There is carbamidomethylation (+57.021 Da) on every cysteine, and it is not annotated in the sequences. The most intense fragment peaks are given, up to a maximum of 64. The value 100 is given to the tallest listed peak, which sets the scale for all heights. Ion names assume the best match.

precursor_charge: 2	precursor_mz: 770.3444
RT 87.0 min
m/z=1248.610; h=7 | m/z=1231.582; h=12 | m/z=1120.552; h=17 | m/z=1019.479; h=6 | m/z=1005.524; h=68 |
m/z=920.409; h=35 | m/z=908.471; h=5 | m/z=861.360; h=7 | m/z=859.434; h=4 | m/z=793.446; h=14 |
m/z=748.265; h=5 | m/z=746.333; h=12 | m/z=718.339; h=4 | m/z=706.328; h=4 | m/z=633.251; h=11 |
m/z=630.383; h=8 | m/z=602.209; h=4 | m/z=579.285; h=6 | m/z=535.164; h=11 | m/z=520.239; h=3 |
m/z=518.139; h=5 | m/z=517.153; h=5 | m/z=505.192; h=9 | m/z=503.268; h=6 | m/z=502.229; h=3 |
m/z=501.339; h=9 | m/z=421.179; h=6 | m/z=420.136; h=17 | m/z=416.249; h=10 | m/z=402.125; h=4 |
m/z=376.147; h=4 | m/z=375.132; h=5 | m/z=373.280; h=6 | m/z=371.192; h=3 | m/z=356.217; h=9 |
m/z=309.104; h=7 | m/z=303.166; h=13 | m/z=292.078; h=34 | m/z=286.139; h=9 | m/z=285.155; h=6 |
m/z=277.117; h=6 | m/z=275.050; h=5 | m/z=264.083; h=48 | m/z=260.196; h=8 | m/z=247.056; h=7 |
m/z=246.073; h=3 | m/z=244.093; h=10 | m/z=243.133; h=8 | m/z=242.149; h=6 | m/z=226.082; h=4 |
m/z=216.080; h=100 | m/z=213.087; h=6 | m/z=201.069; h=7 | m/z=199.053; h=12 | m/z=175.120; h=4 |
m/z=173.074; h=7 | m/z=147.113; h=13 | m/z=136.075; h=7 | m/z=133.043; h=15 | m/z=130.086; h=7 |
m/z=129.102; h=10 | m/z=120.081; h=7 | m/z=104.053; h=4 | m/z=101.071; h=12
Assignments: y1 147.113, y2 260.196, y3 373.280, y4 501.339, y5 630.383, y6 793.446, y7 908.471, y8 1005.524, y8^2 503.268, y9 1120.552, y10 1248.610, b2 292.078, b3 420.136, b4 535.164, y1-18 129.102, y1-17 130.086, y10-17 1231.582, b3-18 402.125, b4-18 517.153, b4-17 518.139, a1 133.043, a2 264.083, internal DP 213.087, internal QL 242.149, internal QD 244.093, internal EQL 371.192, internal MQD 375.132, internal PDY 376.147, internal PDYE 505.192, internal PDYEQ 633.251, internal PDYEQL 746.333, imm Q 101.071, imm M 104.053, imm Y 136.075
Best hit: CMQDPDYEQLLK 99%
Molecular formula: C65H102N16O23S2
Precursor mass error: -0.2 ppm
Bonds covered: 10 of 11
Source protein: L-amino-acid oxidase (IL4I1, Q96RQ9)
Measured neutral mass: 1538.674 Da
Stretches of unproven order: C1-M2

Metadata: Organism: Homo sapiens. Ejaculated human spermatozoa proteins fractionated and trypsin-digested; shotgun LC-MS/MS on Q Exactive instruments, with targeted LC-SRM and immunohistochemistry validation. Experimental condition: material: ejaculated spermatozoa. The peptides come from proteins digested with trypsin. Fragmentation mode: HCD.